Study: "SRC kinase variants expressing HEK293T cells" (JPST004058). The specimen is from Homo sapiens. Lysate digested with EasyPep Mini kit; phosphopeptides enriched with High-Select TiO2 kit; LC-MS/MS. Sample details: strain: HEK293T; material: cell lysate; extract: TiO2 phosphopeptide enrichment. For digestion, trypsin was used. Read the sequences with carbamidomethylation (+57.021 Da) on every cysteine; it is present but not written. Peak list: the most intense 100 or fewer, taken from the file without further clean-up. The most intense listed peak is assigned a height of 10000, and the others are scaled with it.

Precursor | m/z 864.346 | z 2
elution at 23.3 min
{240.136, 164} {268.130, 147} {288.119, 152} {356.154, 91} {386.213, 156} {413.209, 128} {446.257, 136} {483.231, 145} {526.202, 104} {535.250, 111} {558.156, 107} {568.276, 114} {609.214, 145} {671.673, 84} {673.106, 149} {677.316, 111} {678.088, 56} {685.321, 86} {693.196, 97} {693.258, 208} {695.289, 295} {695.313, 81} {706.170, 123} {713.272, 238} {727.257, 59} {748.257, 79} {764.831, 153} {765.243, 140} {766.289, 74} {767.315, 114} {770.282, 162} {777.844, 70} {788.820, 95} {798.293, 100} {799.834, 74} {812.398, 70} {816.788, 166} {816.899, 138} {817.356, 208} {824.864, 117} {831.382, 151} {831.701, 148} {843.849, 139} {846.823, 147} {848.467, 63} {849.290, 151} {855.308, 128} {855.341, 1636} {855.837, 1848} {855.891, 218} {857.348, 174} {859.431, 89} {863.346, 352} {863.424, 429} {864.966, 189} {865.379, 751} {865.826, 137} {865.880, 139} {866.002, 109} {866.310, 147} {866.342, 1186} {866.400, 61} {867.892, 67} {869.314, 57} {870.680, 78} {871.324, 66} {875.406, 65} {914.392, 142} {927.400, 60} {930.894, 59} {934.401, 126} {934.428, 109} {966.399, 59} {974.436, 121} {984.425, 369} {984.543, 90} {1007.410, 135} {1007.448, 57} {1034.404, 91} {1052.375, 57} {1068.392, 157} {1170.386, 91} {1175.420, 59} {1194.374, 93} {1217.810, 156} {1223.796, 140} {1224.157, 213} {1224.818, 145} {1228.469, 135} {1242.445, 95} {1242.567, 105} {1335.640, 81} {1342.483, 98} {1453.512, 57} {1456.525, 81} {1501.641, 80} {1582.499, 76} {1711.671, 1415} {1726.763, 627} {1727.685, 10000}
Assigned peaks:
| m/z | ion |
|---|---|
| 240.136 | b2-H2O |
| 535.250 | y4 |
| 695.289 | y5 |
| 727.257 | y11-NH3++ |
| 799.834 | y12++ |
| 855.341 | precursor-H2O++ |
| 855.837 | precursor-H2O++ M+1 |
| 966.399 | y8-H2O |
| 984.425 | y8 |
| 1175.420 | b9-H2O |
| 1342.483 | y10 |
| 1453.512 | y11-NH3 |
| 1727.685 | precursor |
Hits:
1. EKQDY[Phospho]AFACEQMK, 0.90
Chemical formula: C70H107N18O27PS2 | Explained intensity: 51% | Backbone bonds with an ion: 5 of 12 | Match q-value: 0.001 | Protein match: Leukocyte receptor cluster member 8 (LENG8, Q96PV6) | Residues: 592-604 | Measured neutral mass: 1726.677 Da | Order not shown by the fragments: K2-Q3, D4-Y5, A6-A8, E10-K13